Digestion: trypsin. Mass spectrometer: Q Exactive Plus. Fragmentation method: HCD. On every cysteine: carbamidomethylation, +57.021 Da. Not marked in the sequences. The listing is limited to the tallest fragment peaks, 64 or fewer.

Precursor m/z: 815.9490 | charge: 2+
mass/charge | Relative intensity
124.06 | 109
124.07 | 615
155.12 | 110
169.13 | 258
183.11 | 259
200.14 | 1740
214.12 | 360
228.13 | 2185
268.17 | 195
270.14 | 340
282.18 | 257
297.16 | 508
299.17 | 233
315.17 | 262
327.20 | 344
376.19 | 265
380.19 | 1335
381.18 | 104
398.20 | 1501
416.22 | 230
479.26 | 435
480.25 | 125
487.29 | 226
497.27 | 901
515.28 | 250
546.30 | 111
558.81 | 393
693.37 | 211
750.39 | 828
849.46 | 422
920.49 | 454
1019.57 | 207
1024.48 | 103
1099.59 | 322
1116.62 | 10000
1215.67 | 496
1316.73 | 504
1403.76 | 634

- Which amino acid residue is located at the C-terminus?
  The residue is arginine (R).

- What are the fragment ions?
  1116.62 -> y11, 228.13 -> b2, 200.14 -> a2, 398.20 -> b4-H2O, 497.27 -> b5-H2O, 750.39 -> y7, 1403.76 -> y14, 297.16 -> b3-H2O, 1316.73 -> y13, 1215.67 -> y12, 920.49 -> y9, 849.46 -> y8, 558.81 -> y11++, 327.20 -> int(VAVG), 1099.59 -> y11-NH3, 376.19 -> y3, 315.17 -> b3, 515.28 -> b5, 416.22 -> b4, 487.29 -> a5, 693.37 -> y6, 1019.57 -> y10, 268.17 -> int(PVA), 546.30 -> y5

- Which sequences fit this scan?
  NLSTVPVAVGFGISNR, probability 99%

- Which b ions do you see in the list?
  b2, b3, b4 and b5.

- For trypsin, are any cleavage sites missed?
  No site was missed.